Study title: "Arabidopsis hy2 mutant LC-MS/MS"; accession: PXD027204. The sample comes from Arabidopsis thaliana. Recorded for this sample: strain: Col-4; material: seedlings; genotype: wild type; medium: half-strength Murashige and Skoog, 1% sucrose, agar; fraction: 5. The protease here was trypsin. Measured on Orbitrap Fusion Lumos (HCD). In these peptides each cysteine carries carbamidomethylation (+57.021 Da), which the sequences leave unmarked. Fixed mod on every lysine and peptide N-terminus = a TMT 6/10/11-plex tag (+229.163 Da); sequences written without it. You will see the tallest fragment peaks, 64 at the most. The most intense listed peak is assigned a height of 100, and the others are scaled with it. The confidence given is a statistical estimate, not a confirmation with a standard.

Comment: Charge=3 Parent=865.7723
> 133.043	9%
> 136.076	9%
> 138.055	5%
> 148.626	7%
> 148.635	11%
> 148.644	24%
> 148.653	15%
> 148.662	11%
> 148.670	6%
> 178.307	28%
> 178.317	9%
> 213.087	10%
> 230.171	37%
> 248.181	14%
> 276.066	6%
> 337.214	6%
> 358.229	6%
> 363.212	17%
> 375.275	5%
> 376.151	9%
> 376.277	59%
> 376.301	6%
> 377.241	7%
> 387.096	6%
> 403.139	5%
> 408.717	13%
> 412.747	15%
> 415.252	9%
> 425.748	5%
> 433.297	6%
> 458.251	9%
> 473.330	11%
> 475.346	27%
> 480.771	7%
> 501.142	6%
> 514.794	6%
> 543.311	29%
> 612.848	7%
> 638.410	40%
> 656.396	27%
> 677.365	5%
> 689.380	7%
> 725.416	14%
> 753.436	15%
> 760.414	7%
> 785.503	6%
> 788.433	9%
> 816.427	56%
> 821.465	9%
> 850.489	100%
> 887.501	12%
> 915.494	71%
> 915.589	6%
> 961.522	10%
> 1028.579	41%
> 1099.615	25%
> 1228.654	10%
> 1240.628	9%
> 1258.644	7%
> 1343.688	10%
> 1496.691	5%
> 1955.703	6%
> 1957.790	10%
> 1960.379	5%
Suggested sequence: NAQLCVLAEDCNQPDYVK
Assignment confidence: 0.99
Formula: C105[13C]8H181N27[15N]2O36S2
Precursor mass error: +2.9 ppm
Matched intensity: 65%
Cleavages seen: 14 of 17
Source protein: Small ribosomal subunit protein eS12y (RPS12C, Q9SKZ3)
Protein positions: 59-76
Measured neutral mass: 2594.295 Da
Residues the ladder does not order: N1-A2, C11-Q13
Peak annotations: y1 = 376.277, y2 = 475.346, y3 = 638.410, y4 = 753.436, y5 = 850.489, y5^2+ = 425.748, y10 = 1496.691, b2 = 415.252, b3 = 543.311, b4 = 656.396, b5 = 816.427, b6 = 915.494, b7 = 1028.579, b8 = 1099.615, b9 = 1228.654, b10 = 1343.688, y6-NH3 = 961.522, y6-H2O^2+ = 480.771, a5 = 788.433, a6 = 887.501, internal PD = 213.087, internal DC = 276.066, internal PDY = 376.151, internal CNQ = 403.139, Imm-C(cam) = 133.043, Imm-Y = 136.076, tag ion = 230.171